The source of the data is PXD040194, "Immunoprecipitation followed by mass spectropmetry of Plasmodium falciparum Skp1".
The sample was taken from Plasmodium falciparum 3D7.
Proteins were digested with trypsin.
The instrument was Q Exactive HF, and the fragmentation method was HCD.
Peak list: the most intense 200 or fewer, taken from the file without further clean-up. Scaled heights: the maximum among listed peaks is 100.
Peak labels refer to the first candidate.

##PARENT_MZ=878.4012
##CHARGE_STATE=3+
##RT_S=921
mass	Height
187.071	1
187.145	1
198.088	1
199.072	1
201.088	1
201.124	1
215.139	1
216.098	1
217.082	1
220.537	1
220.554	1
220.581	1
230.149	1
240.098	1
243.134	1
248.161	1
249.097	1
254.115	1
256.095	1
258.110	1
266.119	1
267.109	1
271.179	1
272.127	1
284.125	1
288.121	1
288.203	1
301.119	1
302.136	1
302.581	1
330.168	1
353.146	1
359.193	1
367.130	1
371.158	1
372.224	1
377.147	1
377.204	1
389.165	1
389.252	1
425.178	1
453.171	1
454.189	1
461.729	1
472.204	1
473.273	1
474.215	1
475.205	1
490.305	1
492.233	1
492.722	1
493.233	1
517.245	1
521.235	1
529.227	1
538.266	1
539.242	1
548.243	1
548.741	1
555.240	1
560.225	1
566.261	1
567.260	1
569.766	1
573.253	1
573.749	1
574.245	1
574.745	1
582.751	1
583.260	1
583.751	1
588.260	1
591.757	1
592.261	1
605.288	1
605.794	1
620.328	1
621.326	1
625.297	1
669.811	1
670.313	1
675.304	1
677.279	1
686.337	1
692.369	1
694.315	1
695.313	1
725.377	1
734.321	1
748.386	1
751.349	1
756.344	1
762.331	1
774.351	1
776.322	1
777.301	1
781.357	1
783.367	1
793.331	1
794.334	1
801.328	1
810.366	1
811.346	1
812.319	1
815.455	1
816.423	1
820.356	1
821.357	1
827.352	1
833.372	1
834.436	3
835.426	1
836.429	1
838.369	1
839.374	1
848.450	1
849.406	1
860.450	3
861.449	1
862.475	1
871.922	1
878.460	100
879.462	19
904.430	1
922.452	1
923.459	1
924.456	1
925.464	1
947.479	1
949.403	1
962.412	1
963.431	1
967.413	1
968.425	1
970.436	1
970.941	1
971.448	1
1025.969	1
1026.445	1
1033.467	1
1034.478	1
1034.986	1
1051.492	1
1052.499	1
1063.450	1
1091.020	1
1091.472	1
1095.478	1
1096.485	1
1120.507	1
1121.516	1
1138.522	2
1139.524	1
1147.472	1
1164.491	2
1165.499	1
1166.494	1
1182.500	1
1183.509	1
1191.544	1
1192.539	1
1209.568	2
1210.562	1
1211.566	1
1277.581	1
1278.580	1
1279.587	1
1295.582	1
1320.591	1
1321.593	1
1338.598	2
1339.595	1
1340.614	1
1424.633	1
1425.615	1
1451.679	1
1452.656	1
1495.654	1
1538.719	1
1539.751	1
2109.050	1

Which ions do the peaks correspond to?
  248.16 y(2)
  377.20 y(3)
  492.23 y(4)
  620.33 y(5)
  748.39 y(6)
  835.43 y(7)
  922.45 y(8)
  461.73 y(8)++
  1051.49 y(9)
  1138.52 y(10)
  569.77 y(10)++
  1209.57 y(11)
  605.29 y(11)++
  1338.60 y(12)
  669.81 y(12)++
  1451.68 y(13)
  1538.72 y(14)
  970.44 y(18)++
  1034.48 y(19)++
  1091.02 y(20)++
  187.07 b(2)
  453.17 b(4)
  566.26 b(5)
  694.32 b(6)
  751.35 b(7)
  838.37 b(8)
  967.41 b(9)
  1095.48 b(10)
  548.24 b(10)++
  1182.50 b(11)
  591.76 b(11)++
  1295.58 b(12)
  1424.63 b(13)
  1495.65 b(14)
  230.15 y(2)-H2O
  359.19 y(3)-H2O
  474.22 y(4)-H2O
  475.21 y(4)-NH3
  904.43 y(8)-H2O
  1033.47 y(9)-H2O
  517.25 y(9)-H2O++
  1120.51 y(10)-H2O
  1191.54 y(11)-H2O
  1320.59 y(12)-H2O
  1025.97 y(19)-NH3++
  677.28 b(6)-NH3
  734.32 b(7)-NH3
  820.36 b(8)-H2O
  949.40 b(9)-H2O
  539.24 b(10)-H2O++
  1164.49 b(11)-H2O
  582.75 b(11)-H2O++
  1277.58 b(12)-H2O
  288.12 a(3)
  425.18 a(4)
  538.27 a(5)
  198.09 int QS-H2O
  199.07 int SE-H2O
  201.09 int EA
  201.12 int SI
  215.14 int IE-CO
  216.10 int QS
  217.08 int SE
  240.10 int EQ-H2O
  243.13 int IE
  249.10 int EH-H2O
  258.11 int EQ
  267.11 int EH
  330.17 int SIE
  493.23 y(4) iso1
  548.74 b(10)++ iso1
  567.26 b(5) iso1
  592.26 b(11)++ iso1
  605.79 y(11)++ iso1
  621.33 y(5) iso1
  670.31 y(12)++ iso1
  695.31 b(6) iso1
  821.36 b(8)-H2O iso1
  836.43 y(7) iso1
  839.37 b(8) iso1
  923.46 y(8) iso1
  924.46 y(8) iso2
  968.43 b(9) iso1
  970.94 y(18)++ iso1
  971.45 y(18)++ iso2
  1034.99 y(19)++ iso1
  1052.50 y(9) iso1
  1096.49 b(10) iso1
  1121.52 y(10)-H2O iso1
  1139.52 y(10) iso1
  1165.50 b(11)-H2O iso1
  1166.49 b(11)-H2O iso2
  1183.51 b(11) iso1
  1192.54 y(11)-H2O iso1
  1210.56 y(11) iso1
  1211.57 y(11) iso2
  1278.58 b(12)-H2O iso1
  1279.59 b(12)-H2O iso2
  1321.59 y(12)-H2O iso1
  1339.60 y(12) iso1

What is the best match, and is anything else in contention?
GEEHLQGSEQSIEASESSQKDETK (0.99)

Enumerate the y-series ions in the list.
y2, y3, y4, y5, y6, y7, y8, y9, y10, y11, y12, y13, y14, y18, y19 and y20.